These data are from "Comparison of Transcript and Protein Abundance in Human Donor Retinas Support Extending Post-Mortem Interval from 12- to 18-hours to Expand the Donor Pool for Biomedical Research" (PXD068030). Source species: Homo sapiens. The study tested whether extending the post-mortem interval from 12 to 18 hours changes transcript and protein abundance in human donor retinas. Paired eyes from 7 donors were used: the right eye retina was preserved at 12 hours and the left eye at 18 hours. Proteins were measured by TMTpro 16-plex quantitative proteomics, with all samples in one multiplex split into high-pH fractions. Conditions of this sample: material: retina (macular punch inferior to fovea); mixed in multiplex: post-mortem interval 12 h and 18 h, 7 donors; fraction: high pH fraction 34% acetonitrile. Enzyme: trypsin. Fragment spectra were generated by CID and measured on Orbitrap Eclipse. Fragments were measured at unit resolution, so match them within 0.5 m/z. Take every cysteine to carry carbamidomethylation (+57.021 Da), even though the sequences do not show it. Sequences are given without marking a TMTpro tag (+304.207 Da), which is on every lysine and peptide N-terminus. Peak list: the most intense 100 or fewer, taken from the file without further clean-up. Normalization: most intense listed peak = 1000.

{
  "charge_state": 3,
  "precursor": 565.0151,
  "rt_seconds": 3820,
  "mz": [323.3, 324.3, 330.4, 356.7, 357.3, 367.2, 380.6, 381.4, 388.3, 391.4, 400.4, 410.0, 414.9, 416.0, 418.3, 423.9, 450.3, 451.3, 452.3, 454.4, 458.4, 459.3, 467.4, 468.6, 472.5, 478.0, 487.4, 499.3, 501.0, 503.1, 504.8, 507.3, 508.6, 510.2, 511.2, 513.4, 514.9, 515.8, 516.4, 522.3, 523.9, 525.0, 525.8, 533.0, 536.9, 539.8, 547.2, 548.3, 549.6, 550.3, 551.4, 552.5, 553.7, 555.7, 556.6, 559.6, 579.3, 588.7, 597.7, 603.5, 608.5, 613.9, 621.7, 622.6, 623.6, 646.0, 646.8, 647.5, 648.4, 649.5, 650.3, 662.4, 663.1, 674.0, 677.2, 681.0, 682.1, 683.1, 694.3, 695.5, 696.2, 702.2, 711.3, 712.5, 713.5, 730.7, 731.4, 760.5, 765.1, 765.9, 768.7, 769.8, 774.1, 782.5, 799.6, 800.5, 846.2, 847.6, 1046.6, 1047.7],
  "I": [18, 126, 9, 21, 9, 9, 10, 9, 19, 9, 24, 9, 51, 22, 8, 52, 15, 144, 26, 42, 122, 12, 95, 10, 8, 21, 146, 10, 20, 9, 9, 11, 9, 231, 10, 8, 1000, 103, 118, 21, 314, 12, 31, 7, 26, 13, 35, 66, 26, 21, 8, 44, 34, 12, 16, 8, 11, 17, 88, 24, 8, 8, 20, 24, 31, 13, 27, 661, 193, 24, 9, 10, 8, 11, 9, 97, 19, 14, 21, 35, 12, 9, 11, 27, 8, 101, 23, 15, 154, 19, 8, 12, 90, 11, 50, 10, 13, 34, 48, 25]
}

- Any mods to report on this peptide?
  No, none.

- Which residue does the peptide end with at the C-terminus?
  Lysine, written K.

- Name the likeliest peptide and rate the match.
  GHFSISIPVK, probability 0.99

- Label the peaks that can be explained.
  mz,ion
423.9,b5 2+
451.3,y1
452.3,y1 M+1
458.4,b6-H2O 2+
467.4,b6 2+
514.9,b7-H2O 2+
523.9,b7 2+
597.7,y8 2+
647.5,y3
648.4,y3 M+1
847.6,y5
1046.6,b7

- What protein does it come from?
  Alpha-2-macroglobulin (A2M, P01023), residues 522 to 531.

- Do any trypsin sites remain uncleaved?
  Zero missed sites.

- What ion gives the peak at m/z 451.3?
  m/z 451.3 is labelled y1, which refers to the last residue (K), charge 1+.

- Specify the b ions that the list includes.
  b5, b6 and b7.